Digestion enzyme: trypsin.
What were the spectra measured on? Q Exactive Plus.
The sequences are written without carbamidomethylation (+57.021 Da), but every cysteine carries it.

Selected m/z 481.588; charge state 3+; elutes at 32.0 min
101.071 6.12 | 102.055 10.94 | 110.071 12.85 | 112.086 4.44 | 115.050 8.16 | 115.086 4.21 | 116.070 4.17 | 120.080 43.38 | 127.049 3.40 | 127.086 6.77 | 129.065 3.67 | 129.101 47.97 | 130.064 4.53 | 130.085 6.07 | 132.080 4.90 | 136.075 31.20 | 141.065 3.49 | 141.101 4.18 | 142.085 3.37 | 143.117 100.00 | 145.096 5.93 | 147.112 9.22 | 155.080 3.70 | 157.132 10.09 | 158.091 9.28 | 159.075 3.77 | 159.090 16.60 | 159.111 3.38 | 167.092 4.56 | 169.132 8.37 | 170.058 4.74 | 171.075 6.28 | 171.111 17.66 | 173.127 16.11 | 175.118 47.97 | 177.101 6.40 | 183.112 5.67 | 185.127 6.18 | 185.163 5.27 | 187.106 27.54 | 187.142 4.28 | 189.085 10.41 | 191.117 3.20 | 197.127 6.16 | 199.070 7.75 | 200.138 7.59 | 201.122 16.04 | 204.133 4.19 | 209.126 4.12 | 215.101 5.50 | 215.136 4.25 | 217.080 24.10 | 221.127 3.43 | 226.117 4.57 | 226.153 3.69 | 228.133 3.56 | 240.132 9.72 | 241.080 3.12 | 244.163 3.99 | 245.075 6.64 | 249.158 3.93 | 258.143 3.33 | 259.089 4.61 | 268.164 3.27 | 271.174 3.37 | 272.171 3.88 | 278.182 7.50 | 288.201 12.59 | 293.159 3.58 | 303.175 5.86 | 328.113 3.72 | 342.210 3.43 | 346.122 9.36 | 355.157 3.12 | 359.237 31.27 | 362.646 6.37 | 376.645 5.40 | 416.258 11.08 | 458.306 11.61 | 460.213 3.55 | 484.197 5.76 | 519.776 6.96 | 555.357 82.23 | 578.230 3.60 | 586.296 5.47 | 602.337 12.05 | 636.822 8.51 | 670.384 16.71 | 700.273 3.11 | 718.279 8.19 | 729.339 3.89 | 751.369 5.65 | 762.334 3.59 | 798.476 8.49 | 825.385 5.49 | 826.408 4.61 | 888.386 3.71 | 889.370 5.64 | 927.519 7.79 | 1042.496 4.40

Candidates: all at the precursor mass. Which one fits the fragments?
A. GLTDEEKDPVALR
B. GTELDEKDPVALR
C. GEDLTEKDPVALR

A; GLTDEEKDPVALR.

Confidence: 99%
Assignments:
102.055 E immonium
112.086 R-NH3 immonium
143.117 a2
158.091 y1-NH3
171.111 b2
175.118 y1
244.163 a3
268.164 internal-PVA
271.174 y2-NH3
278.182 y5(2+)
288.201 y2
328.113 internal-TDE-H2O
342.210 y3-NH3
346.122 internal-TDE
359.237 y3
458.306 y4
519.776 y9-H2O(2+)
555.357 y5
586.296 y10(2+)
636.822 y11(2+)
670.384 y6
798.476 y7
888.386 b8
927.519 y8